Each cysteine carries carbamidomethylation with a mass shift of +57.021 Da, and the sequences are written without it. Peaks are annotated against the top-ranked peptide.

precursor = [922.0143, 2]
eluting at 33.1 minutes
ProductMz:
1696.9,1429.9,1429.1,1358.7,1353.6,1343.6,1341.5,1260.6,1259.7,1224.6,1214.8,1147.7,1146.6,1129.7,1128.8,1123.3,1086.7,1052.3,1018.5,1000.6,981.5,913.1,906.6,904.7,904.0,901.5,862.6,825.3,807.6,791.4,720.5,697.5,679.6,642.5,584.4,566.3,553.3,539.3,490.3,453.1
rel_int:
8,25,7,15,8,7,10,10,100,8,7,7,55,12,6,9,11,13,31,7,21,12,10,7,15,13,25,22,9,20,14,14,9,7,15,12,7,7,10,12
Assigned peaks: 490.3 is y4, 720.5 is y6 +TE, 791.4 is y7 +A, 862.6 is y8 +A, 1018.5 is y10 +VG, 1146.6 is y11 +Q, 1259.7 is y12 +I, 1358.7 is y13 +V, 1429.9 is y14 +A, 584.4 is b7, 697.5 is b8 +I, 825.3 is b9 +Q, 981.5 is b11 +VG, 1224.6 is b14 +AAT, 1353.6 is b15 +E, 1696.9 is b18 +TEL, 901.5 is y9-H2O, 1000.6 is y10-H2O, 566.3 is b7-H2O, 807.6 is b9-H2O, 906.6 is b10-H2O, 913.1 is p-H2O^2, 1147.7 is y11 iso1, 1260.6 is y12 iso1
Ranked matches:
1. LSGGVAVIQVGAATETELK (near certain)
Elemental formula: C80H139N21O28
Intensity explained: 76%
Order taken from the database: L1-V5, V10-G11, T16-L18

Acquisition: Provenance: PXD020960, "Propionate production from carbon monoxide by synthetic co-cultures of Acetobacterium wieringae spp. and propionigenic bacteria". Organisms in this study: Acetobacterium wieringae and Anaerotignum neopropionicum DSM 3847. Recorded for this sample: strain: Acetobacterium wieringae strain JM + Anaerotignum neopropionicum DSM 3847; material: cell pellet; treatment: carbon monoxide with 20 mM acetate; medium: basal medium with 1 mM formate, 0.1 g/L yeast extract, 20 mM acetate, CO/N2/CO2 (50:30:20) headspace; time: day 4; extract: SDS lysate, in-gel trypsin digest; fraction: gel slice 2. The protein sample was treated with trypsin for digestion. The measurements used LTQ Orbitrap as the mass spectrometer and CID for fragmentation. Fragment masses are of low resolution, good to about 0.5 m/z.